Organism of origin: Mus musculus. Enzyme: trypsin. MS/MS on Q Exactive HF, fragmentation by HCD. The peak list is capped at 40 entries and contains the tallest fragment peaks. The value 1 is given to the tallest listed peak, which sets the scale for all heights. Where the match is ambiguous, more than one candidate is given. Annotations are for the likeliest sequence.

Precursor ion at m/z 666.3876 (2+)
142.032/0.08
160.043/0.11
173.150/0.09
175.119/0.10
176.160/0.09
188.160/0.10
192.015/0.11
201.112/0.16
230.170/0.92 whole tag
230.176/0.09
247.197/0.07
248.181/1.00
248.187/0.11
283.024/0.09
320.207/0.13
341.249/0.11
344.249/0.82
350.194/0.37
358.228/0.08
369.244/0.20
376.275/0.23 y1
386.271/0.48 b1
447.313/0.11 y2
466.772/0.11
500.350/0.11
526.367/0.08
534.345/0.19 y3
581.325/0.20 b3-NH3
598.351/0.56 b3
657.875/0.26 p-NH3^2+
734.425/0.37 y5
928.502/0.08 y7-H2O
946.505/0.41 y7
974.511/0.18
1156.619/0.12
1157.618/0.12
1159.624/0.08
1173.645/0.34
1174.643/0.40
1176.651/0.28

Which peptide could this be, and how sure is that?
#1 (+229.16)-RPDAESAK(+229.16) - 99%